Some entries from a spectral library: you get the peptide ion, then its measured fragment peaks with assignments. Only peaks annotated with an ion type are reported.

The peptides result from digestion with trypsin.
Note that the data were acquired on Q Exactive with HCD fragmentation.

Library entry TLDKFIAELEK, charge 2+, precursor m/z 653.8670
102.055, int 13 E immonium
129.102, int 48 y1-H2O
130.086, int 14 y1-NH3
147.113, int 32 y1
187.144, int 100 a2
215.139, int 31 b2
244.129, int 32 int. DK
258.145, int 17 y2-H2O
276.155, int 18 y2
330.166, int 16 b3
389.240, int 18 y3
458.261, int 9 b4
489.287, int 13 y8++
518.281, int 8 y4
546.800, int 32 y9++
589.318, int 29 y5
603.342, int 10 y10++
605.331, int 16 b5
644.862, int 15 prec-H2O++
702.404, int 35 y6
718.417, int 11 b6
849.472, int 62 y7
918.492, int 16 b8
977.565, int 17 y8
1031.575, int 9 b9
1092.593, int 47 y9
Est. probability: 0.99

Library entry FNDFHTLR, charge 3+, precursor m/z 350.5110
86.097, int 12 L/I immonium
110.072, int 11 H immonium
120.081, int 100 F immonium
175.119, int 13 y1
230.078, int 4 int. ND
254.653, int 5 y4-H2O++
263.659, int 11 y4++
288.203, int 7 y2
337.193, int 9 y5++
389.251, int 13 y3
394.710, int 8 y6++
443.217, int 8 y7-NH3++
451.727, int 8 y7++
526.310, int 10 y4
Est. probability: 0.99

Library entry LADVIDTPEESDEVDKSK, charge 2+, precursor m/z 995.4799
234.145, int 7 y2
300.156, int 51 b3
362.240, int 8 y3
371.229, int 46 a4
399.224, int 63 b4
477.268, int 11 y4
484.314, int 14 a5
512.308, int 17 b5
627.335, int 14 b6
682.311, int 8 y12++
705.379, int 9 y6
728.382, int 16 b7
796.370, int 14 y14++
845.908, int 11 y15++
907.438, int 10 y8
986.476, int 25 prec-H2O++
1262.575, int 100 y11
1363.622, int 41 y12
1478.650, int 68 y13
1591.733, int 31 y14
Est. probability: 0.99

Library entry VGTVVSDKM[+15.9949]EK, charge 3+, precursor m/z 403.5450
84.081, int 15 K-NH3 immonium
129.102, int 32 a2
130.086, int 9 y1-NH3
131.082, int 12 int. GT-CO
147.113, int 11 y1
157.097, int 21 b2
159.077, int 18 int. GT
171.149, int 15 int. VV-CO
173.128, int 34 int. TV-CO
199.145, int 7 int. VV
201.123, int 20 int. TV
240.134, int 71 b3-H2O
258.145, int 27 b3
357.215, int 7 b4
377.176, int 9 y6++
423.191, int 11 y3
426.710, int 37 y7++
444.247, int 8 y8-CH4SO++
476.244, int 36 y8++
523.281, int 21 y10-CH4SO++
526.768, int 21 y9++
546.274, int 70 y10-H2O++
551.286, int 13 y4
555.279, int 100 y10++
666.310, int 9 y5
689.346, int 20 y6-CH4SO
753.344, int 71 y6
788.412, int 25 y7-CH4SO
852.413, int 57 y7
951.481, int 9 y8
Est. probability: 0.99